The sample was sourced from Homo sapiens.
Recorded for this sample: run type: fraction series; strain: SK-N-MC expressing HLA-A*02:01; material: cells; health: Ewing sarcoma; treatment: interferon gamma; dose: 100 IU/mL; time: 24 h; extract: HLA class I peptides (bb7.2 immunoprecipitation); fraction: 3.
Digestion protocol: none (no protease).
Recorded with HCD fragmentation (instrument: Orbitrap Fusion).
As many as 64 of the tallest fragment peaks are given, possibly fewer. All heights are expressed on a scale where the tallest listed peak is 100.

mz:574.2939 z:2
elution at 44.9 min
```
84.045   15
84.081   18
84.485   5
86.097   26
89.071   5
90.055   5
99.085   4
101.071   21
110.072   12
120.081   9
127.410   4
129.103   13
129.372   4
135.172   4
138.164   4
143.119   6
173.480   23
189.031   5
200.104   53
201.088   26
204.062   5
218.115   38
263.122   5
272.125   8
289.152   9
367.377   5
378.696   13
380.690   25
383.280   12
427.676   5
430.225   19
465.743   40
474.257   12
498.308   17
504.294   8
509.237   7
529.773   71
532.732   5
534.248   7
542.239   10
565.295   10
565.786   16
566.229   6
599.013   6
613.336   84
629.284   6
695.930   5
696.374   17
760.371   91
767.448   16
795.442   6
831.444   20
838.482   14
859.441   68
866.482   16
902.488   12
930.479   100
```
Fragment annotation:
90.055,y1
218.115,y2
289.152,y3
383.280,b3
498.308,b4
613.336,b5
760.371,b6
380.690,b6^2
859.441,b7
430.225,b7^2
930.479,b8
465.743,b8^2
529.773,b9^2
200.104,y2-H2O
201.088,y2-NH3
272.125,y3-NH3
696.374,b6-CH4SO
795.442,b7-CH4SO
866.482,b8-CH4SO
831.444,a7
902.488,a8
565.295,p-H2O^2
565.786,p-NH3^2
84.045,imm. Q-NH3
86.097,imm. L/I
101.071,imm. Q
Peptide call: RLIDDM(+15.99)VAQA
P(correct): 99%
Elemental formula: C47H82N14O17S
Monoisotopic mass: 1146.5703 Da
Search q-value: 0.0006
Taxon: Homo sapiens
Residues whose order the peaks leave open: R1-I3